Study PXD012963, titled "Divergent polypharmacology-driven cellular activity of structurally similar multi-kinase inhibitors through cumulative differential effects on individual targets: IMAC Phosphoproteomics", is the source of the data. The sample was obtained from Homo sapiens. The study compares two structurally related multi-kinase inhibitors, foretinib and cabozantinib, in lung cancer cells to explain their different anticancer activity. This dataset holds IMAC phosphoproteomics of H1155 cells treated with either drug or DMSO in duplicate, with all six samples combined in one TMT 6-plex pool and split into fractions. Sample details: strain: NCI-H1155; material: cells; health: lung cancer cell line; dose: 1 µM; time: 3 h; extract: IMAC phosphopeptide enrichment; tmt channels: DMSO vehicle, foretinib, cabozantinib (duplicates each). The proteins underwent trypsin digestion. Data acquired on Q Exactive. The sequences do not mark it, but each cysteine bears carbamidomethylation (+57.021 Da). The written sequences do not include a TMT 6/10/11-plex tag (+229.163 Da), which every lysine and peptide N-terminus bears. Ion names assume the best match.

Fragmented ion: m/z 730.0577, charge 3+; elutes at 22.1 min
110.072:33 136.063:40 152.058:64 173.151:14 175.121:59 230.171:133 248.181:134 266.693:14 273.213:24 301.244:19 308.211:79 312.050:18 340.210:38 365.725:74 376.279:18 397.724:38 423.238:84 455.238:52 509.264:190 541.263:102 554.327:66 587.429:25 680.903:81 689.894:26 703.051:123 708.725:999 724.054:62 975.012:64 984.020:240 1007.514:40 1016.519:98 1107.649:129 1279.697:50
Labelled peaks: 175.12: y1 | 266.69: y2^2 | 340.21: y3^2 | 397.72: y4^2 | 455.24: y5^2 | 541.26: y7^2 | 587.43: b1 | 1107.65: b5 | 554.33: b5^2 | 1279.70: b7 | 308.21: y3-CH4SO^2 | 365.73: y4-CH4SO^2 | 423.24: y5-CH4SO^2 | 509.26: y7-CH4SO^2 | 708.73: precursor-CH4SO^3 | 724.05: precursor-H2O^3 | 230.17: tag ion
Interpretation: KIYEDGDDDM(ox)KR
Match confidence: high, 99%
Chemical formula: C85[13C]12H157N20[15N]3O31S
Monoisotopic mass: 2187.1450 Da
Mass error: +2.9 ppm
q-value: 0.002
Source protein: Calcyclin-binding protein (CACYBP, Q9HB71)
Location: 197-208
Measured neutral mass: 2187.151 Da